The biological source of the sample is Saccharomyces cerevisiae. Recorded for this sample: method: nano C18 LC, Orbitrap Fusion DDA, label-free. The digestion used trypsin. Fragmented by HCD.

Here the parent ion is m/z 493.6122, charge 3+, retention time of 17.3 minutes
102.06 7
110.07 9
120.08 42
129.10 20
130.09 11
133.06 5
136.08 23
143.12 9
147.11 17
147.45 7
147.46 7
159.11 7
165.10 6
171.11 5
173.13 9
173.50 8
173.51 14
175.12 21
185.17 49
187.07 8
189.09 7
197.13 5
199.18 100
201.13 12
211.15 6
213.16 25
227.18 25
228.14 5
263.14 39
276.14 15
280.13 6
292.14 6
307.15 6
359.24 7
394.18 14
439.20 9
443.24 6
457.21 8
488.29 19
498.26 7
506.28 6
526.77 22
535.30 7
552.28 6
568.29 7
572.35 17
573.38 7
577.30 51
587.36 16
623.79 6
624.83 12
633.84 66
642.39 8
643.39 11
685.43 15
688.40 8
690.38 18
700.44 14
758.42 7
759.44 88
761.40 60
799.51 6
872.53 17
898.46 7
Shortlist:
1) VLLTGPHPEFNVR (almost certain)
PTMs: none; Formula: C68H107N19O18; Precursor mass error: +7.2 ppm; Cleavages seen: 9 of 12; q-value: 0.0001; Taxon: Saccharomyces cerevisiae; Observed mass: 1477.815 Da
Identified fragments: {"imm(E)": 102.06, "imm(H)": 110.07, "imm(F)": 120.08, "y1": 175.12, "a2": 185.17, "b2": 213.16, "GPH internal": 292.14, "y8²⁺": 498.26, "y9²⁺": 526.77, "y4": 535.30, "y10-H2O²⁺": 568.29, "y10²⁺": 577.30, "y11-H2O²⁺": 624.83, "y11²⁺": 633.84, "y12²⁺": 690.38, "y6": 761.40, "y7": 898.46}